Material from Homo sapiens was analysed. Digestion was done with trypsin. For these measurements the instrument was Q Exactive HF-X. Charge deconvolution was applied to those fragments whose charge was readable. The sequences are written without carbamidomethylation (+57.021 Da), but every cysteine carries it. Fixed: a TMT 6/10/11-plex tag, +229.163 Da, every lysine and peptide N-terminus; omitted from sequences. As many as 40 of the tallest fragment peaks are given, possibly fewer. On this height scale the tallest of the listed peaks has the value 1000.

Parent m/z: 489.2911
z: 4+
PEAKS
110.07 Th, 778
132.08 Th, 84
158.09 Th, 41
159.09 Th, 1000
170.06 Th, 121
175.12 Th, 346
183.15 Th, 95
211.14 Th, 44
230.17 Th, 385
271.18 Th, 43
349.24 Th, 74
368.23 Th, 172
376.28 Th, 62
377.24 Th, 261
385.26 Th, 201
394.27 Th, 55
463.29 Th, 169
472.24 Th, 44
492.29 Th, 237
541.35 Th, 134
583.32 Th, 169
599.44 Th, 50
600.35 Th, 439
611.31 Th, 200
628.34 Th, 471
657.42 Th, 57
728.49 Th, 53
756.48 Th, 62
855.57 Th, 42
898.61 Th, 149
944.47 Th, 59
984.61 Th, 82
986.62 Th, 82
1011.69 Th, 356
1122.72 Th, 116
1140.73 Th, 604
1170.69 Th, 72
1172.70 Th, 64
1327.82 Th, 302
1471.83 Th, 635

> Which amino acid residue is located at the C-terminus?
Arginine, i.e. R.

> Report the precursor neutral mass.
1953.135 Da = 4 × (m/z − 1.00728).

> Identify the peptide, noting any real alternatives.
{"FNHWELKGVPIR": 0.99}

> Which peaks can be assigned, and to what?
Imm-W = 159.09, Imm-H = 110.07, y8+ = 1140.73, b3+ = 628.34, a3+ = 600.35, tag ion = 230.17, y7+ = 1011.69, y1+ = 175.12, b1+ = 377.24, y3+ = 385.26, b3-NH3+ = 611.31, y3-NH3+ = 368.23, a2+ = 463.29, y6+ = 898.61, y5+ = 541.35, y8-H2O+ = 1122.72, internal-PI-CO = 183.15, a1+ = 349.24, internal-ELKG = 657.42, b5++ = 472.24, internal-PI = 211.14, y5++ = 271.18, y1-NH3+ = 158.09

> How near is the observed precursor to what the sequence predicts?
That is an error of -0.1 ppm, since the calculated m/z is 489.2911.

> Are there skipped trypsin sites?
1 (after K7).